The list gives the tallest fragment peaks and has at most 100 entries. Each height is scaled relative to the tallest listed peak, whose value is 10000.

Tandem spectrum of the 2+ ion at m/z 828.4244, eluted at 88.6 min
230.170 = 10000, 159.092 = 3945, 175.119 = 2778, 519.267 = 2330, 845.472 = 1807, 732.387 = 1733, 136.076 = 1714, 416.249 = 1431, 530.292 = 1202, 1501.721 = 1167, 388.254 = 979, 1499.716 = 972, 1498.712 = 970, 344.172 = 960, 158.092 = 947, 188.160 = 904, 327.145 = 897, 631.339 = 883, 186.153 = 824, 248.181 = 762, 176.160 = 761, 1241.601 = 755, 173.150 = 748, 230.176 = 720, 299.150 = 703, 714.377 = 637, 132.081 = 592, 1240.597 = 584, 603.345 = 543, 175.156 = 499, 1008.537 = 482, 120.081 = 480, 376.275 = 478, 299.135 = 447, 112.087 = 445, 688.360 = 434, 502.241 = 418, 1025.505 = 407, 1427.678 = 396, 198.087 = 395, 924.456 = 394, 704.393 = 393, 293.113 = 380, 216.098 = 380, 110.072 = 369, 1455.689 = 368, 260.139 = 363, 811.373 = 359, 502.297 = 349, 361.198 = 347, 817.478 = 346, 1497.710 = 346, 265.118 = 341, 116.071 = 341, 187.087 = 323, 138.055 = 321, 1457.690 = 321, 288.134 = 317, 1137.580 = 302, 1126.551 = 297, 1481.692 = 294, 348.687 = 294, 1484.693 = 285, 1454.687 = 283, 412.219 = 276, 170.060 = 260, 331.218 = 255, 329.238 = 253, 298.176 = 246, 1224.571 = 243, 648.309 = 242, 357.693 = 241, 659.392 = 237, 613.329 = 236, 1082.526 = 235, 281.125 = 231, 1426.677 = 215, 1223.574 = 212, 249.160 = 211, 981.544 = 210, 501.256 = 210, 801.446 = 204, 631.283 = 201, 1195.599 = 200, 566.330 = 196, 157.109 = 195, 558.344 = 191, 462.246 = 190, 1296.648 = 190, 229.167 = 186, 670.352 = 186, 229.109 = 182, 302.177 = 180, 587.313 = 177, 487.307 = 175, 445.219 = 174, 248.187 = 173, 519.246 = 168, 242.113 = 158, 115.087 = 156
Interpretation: (tmt)-WNTTLYEGTWR
Probability: 99%
Formula: C74[13C]4H111N18[15N]O21
Calculated mass: 1654.8306 Da
Intensity explained: 66%
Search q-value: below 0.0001
Protein: Calpain-1 catalytic subunit (CAPN1, P07384)
Location: 366-376
Taxon: Homo sapiens
Annotation:
* 175.119 = y1
* 361.198 = y2
* 462.246 = y3
* 519.267 = y4
* 648.309 = y5
* 811.373 = y6
* 924.456 = y7
* 1025.505 = y8
* 1126.551 = y9
* 1240.597 = y10
* 416.249 = b1
* 530.292 = b2
* 631.339 = b3
* 732.387 = b4
* 845.472 = b5
* 1008.537 = b6
* 1137.580 = b7
* 157.109 = y1-H2O
* 158.092 = y1-NH3
* 344.172 = y2-NH3
* 445.219 = y3-NH3
* 501.256 = y4-H2O
* 502.241 = y4-NH3
* 631.283 = y5-NH3
* 1223.574 = y10-NH3
* 613.329 = b3-H2O
* 714.377 = b4-H2O
* 388.254 = a1
* 502.297 = a2
* 603.345 = a3
* 704.393 = a4
* 817.478 = a5
* 198.087 = internal NT-H2O
* 216.098 = internal NT
* 260.139 = internal TW-CO
* 265.118 = internal YE-CO
* 288.134 = internal TW
* 293.113 = internal YE
* 112.087 = imm. R-NH3
* 136.076 = imm. Y
* 159.092 = imm. W
* 230.170 = whole tag
* 1224.571 = y10-NH3 M+1
* 1241.601 = y10 M+1

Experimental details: Sample source (organism): Homo sapiens. Sample conditions: run type: fraction series; material: cells; fraction: 6. The protease here was trypsin. Measured on Q Exactive HF (HCD).